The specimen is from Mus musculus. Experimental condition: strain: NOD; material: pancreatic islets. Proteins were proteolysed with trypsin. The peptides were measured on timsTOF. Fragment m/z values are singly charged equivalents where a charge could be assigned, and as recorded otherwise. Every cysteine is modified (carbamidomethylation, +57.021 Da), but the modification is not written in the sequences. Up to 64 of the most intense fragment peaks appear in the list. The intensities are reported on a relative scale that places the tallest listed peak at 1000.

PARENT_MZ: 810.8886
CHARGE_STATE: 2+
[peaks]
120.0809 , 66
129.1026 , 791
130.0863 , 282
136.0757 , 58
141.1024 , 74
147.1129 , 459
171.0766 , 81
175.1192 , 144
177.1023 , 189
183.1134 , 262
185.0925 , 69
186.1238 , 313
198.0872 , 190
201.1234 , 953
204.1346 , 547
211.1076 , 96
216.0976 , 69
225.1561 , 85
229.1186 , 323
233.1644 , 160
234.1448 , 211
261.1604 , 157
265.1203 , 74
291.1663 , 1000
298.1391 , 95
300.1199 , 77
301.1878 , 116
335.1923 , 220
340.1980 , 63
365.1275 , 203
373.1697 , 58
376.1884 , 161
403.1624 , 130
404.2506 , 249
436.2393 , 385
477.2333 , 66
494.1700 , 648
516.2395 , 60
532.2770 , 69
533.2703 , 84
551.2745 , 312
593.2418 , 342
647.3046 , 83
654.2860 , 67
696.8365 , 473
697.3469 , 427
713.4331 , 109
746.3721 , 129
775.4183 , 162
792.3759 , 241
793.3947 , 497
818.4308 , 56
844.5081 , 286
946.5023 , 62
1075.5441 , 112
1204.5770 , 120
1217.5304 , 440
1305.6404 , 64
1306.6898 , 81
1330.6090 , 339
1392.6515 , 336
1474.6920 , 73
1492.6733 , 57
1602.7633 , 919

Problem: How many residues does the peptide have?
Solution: Number of residues: 14.

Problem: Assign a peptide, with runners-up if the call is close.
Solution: EVSTEEQREEISGK
Confidence: secure

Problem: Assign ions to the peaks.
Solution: y1-H2O+ = 129.10, y1-NH3+ = 130.09, y1+ = 147.11, y2-H2O+ = 186.12, a2+ = 201.12, y2+ = 204.13, b2-H2O+ = 211.11, b2+ = 229.12, y3+ = 291.17, b3-H2O+ = 298.14, y4+ = 404.25, y12++ = 696.84, y13++ = 746.37, y7+ = 818.43, y8+ = 946.50, y9+ = 1075.54, y10+ = 1204.58, b10+ = 1217.53, y11+ = 1305.64, b11+ = 1330.61, y12+ = 1392.65, b13+ = 1474.69

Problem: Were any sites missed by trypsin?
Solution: Missed cleavage count: 1; located after R8.

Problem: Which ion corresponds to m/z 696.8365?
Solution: Peak at m/z 696.8365, assigned y12++: the last 12 residues (STEEQREEISGK), charge 2+.

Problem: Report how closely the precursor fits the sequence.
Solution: Since the calculated m/z is 810.8892, the error works out to -0.7 ppm.

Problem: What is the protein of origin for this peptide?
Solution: Hypoxia up-regulated protein 1 (Hyou1, Q9JKR6), residues 761 to 774.